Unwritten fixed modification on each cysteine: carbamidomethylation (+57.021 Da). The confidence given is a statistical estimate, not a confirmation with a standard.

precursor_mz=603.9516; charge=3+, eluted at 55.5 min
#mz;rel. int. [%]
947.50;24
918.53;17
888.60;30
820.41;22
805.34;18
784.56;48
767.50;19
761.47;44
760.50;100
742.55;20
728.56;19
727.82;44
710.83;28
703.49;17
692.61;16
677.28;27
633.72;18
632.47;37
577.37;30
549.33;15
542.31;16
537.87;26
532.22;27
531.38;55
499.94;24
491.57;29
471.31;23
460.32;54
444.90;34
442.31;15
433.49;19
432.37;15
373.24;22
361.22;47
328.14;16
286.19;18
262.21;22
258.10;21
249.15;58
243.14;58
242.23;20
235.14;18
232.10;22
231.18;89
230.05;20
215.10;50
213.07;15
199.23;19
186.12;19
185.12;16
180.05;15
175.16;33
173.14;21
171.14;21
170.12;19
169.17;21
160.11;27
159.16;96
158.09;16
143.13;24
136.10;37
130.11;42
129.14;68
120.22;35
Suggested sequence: EFNDDDWKGATAVVSR [99%]
Modified residues: none
Formula: C78H116N22O28
Precursor error: +0.0 ppm
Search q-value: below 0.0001
Protein: CobQ/CobB/MinD/ParA nucleotide binding domain-containing protein (MSMEG_0067, A0QNJ7)
Position in protein: 321-336
Species: Mycolicibacterium smegmatis
Measured neutral mass: 1808.833 Da
Peak assignments: 760.50 (y8); 159.16 (immonium W); 249.15 (a2); 531.38 (y5); 460.32 (y4); 361.22 (y3); 761.47 (y8 iso1); 632.47 (y6); 120.22 (immonium F); 444.90 (y9²⁺); 175.16 (y1); 888.60 (y9); 537.87 (y10²⁺); 373.24 (b3-H2O); 262.21 (y2); 767.50 (y14²⁺); 703.49 (y7); 158.09 (y1-NH3); 442.31 (y4-H2O)

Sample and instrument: The sample was obtained from Mycolicibacterium smegmatis. Whole-cell proteomics of Mycobacterium smegmatis wild type and a nagA deletion mutant grown in 7H9 medium to mid-exponential phase. The study asks how loss of the GlcNAc-6-P deacetylase NagA changes cell wall related protein abundance. The sample: material: whole cells; medium: Middlebrook 7H9; time: mid-exponential phase (OD600 0.8); genotype: wild type. Digestion: trypsin. Measurements were performed with Orbitrap Fusion as the instrument. The fragment scans are low resolution (about ±0.5 m/z).